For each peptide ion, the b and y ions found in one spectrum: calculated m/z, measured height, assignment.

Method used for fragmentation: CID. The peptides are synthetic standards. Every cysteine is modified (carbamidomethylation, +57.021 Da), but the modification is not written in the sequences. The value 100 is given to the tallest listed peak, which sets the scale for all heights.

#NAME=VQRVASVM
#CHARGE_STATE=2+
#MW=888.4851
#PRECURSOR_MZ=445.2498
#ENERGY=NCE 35
ProductMz, rel. int., ion
150.058, 29.2, y1+
228.134, 8.6, b2+
242.156, 0.5, b4++
249.127, 16.8, y2+
321.190, 11.2, b6++
336.159, 10.5, y3+
370.724, 44.2, b7++
384.235, 15.9, b3+
395.716, 20.4, y7++
407.196, 5.6, y4+
483.304, 7.1, b4+
506.264, 6.7, y5+
554.341, 39.7, b5+
641.373, 27.7, b6+
662.365, 16.7, y6+
740.441, 100.0, b7+
790.424, 10.2, y7+
$$$$

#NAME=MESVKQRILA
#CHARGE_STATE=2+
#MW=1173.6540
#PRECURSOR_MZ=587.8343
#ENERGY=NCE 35
ProductMz, rel. int., ion
203.139, 1.4, y2+
261.090, 17.2, b2+
288.147, 0.8, b5++
316.223, 2.0, y3+
348.122, 12.0, b3+
352.176, 0.6, b6++
364.742, 6.8, y6++
414.277, 4.4, y7++
430.226, 23.4, b7++
447.191, 3.7, b4+
457.793, 59.5, y8++
472.324, 13.9, y4+
486.768, 35.4, b8++
522.314, 7.6, y9++
543.310, 100.0, b9++
575.286, 4.1, b5+
600.383, 29.5, y5+
703.344, 5.3, b6+
728.478, 34.6, y6+
827.546, 7.2, y7+
859.445, 2.8, b7+
914.578, 18.8, y8+
972.530, 3.9, b8+
1043.621, 2.5, y9+
1085.614, 0.4, b9+
$$$$

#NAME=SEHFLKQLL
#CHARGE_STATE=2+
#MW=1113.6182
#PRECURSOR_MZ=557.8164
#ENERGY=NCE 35
ProductMz, rel. int., ion
217.082, 1.0, b2+
245.186, 5.3, y2+
251.108, 0.2, b4++
251.173, 0.2, y4++
354.141, 7.7, b3+
371.698, 4.2, b6++
373.245, 2.4, y3+
381.250, 1.1, y6++
435.727, 8.8, b7++
449.779, 57.6, y7++
492.269, 100.0, b8++
501.209, 33.8, b4+
501.340, 33.8, y4+
514.300, 3.7, y8++
614.293, 27.7, b5+
614.424, 27.7, y5+
742.388, 6.6, b6+
761.492, 12.4, y6+
870.447, 10.3, b7+
898.551, 2.2, y7+
983.531, 3.4, b8+
1027.594, 0.1, y8+
$$$$

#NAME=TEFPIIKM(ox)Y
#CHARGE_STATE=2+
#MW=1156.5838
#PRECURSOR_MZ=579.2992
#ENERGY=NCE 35
ProductMz, rel. int., ion
182.081, 55.0, y1+
231.098, 24.0, b2+
329.117, 5.2, y2+
342.193, 1.5, y5++
378.166, 21.1, b3+
415.245, 8.5, b7++
457.212, 16.0, y3+
475.219, 100.0, b4+
588.303, 6.6, b5+
683.380, 3.4, y5+
701.387, 12.8, b6+
780.432, 25.2, y6+
829.482, 3.7, b7+
927.501, 4.3, y7+
976.517, 24.0, b8+
1056.543, 0.7, y8+
$$$$

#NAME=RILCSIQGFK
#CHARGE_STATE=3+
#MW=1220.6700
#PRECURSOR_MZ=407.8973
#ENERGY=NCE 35
ProductMz, rel. int., ion
147.113, 9.9, y1+
176.105, 0.3, y3++
192.142, 2.4, b3++
240.134, 6.8, y4++
270.192, 12.4, b2+
272.157, 14.9, b4++
294.181, 6.1, y2+
296.676, 8.2, y5++
315.673, 11.0, b5++
340.192, 5.2, y6++
351.203, 32.3, y3+
383.277, 12.2, b3+
420.208, 3.6, y7++
436.245, 17.0, b7++
464.755, 5.6, b8++
479.261, 100.0, y4+
533.292, 11.6, y9++
538.289, 17.2, b9++
543.307, 5.2, b4+
592.345, 9.3, y5+
630.339, 22.1, b5+
679.377, 13.5, y6+
743.423, 3.4, b6+
839.408, 0.4, y7+
928.503, 0.3, b8+
$$$$